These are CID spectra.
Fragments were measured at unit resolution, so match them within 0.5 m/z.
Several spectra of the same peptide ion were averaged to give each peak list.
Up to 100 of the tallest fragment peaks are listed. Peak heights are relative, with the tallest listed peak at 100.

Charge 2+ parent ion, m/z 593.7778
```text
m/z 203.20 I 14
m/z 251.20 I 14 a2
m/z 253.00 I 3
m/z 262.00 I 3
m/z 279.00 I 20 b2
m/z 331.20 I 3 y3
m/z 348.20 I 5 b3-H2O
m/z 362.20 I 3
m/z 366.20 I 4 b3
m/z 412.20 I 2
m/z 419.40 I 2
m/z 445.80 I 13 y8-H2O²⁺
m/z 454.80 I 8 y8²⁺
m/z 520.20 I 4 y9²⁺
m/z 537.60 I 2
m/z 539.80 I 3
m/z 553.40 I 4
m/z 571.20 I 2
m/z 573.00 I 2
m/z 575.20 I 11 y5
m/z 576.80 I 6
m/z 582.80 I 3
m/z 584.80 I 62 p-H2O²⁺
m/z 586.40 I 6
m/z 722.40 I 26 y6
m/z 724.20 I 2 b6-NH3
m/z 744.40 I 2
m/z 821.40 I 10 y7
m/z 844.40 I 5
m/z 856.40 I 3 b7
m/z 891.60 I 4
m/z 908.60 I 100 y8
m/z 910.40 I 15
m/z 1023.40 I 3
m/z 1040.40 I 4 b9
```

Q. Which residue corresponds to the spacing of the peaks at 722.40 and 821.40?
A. The residue mass of valine (V) is 99.07, which matches the gap of 99.00.

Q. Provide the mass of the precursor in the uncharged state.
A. By the relation M = (m/z − 1.00728) × 2, M is 1185.541 Da.

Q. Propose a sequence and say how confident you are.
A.
* FMSVM(ox)EDLAK - 99%

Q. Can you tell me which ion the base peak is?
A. m/z 908.60 represents y8, namely the last 8 residues (SVMEDLAK), charge 1+.